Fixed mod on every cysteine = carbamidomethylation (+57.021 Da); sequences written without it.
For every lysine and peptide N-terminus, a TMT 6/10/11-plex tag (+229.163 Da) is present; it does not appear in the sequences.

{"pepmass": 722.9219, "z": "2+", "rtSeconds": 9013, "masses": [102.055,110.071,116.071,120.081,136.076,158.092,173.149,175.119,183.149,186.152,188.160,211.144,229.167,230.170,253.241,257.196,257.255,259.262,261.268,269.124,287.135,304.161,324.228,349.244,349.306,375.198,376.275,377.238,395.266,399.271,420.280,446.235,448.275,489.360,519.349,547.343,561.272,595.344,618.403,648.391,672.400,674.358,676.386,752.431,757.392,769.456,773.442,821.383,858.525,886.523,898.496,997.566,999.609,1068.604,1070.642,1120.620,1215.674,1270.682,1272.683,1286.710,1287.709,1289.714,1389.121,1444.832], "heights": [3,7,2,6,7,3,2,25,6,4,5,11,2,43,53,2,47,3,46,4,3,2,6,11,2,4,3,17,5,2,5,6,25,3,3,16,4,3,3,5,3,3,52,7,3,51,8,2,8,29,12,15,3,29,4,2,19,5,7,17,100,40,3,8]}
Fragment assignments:
175.12 → y1 +R
304.16 → y2 +E
375.20 → y3 +A
446.24 → y4 +A
672.40 → y6 +LI
769.46 → y7 +P
898.50 → y8 +E
997.57 → y9 +V
1068.60 → y10 +A
377.24 → b1 +F
448.28 → b2 +A
547.34 → b3 +V
676.39 → b4 +E
773.44 → b5 +P
886.52 → b6 +L
999.61 → b7 +I
1070.64 → b8 +A
158.09 → y1-NH3
287.14 → y2-NH3
752.43 → y7-NH3
349.24 → a1
420.28 → a2
519.35 → a3
648.39 → a4
858.53 → a6
1444.83 → parent
183.15 → int PL-CO
211.14 → int PL
324.23 → int PLI
395.27 → int PLIA
595.34 → int PLIAAE
102.06 → Imm-E
120.08 → Imm-F
230.17 → whole tag
Top hit: FAVEPLIAAER 99%
Share of listed intensity explained: 52%

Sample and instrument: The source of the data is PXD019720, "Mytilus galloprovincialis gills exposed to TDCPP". Material from Mytilus galloprovincialis was analysed. Sample conditions: run type: fraction series; material: gills; mixed conditions: control, solvent control (acetone) and TDCPP 10 µg/L at 7 and 28 days; extract: high pH reversed-phase peptide fraction; fraction: fraction 5. Proteins were proteolysed with trypsin. Instrument for these spectra: LTQ Orbitrap Elite.